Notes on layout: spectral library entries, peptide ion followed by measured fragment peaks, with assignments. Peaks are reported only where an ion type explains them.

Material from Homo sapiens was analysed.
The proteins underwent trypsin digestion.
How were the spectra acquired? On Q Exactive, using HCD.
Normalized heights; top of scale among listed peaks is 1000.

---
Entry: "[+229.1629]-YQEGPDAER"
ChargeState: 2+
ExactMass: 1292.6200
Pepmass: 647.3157
mz: [158.09, 175.12, 213.09, 230.17, 270.11, 284.12, 304.16, 375.20, 393.23, 493.30, 521.29, 622.34, 644.30, 650.34, 689.34, 707.36, 919.43, 990.47]
RelativeIntensity: [124, 773, 221, 1000, 103, 64, 68, 981, 321, 83, 428, 109, 358, 367, 77, 245, 596, 110]
ion: ["y1-NH3", "y1", "int PD", "intact tag", "int GPD", "int EGP", "y2", "y3", "b1", "a2", "b2", "a3", "y6", "b3", "b4-H2O", "b4", "b6", "b7"]
P(correct): 0.99